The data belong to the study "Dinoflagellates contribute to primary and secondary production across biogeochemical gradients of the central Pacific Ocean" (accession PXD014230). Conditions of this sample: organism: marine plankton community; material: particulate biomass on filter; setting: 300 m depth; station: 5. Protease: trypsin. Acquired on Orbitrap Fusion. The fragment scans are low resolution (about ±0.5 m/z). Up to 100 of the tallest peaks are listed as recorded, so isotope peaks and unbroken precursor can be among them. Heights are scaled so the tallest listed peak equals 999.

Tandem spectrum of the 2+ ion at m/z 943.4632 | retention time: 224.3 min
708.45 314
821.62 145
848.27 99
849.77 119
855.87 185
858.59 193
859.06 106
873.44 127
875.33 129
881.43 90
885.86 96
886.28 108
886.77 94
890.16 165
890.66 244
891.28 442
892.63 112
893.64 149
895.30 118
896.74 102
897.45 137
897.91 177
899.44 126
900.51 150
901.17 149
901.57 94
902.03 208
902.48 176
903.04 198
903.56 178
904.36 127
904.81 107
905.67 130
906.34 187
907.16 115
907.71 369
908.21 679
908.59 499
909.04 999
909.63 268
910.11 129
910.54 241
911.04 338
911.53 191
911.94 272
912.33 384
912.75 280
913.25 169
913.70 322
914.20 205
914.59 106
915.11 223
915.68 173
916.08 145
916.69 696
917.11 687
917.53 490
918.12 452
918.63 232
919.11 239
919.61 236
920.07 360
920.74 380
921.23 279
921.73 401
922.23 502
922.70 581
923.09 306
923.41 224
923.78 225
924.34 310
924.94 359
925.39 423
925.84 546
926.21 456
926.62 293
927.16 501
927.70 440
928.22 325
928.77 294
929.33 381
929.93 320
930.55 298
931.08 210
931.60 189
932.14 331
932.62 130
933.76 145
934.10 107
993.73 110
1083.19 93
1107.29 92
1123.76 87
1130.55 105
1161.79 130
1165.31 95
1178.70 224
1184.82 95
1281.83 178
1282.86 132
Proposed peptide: none found
Observed mass: 1884.912 Da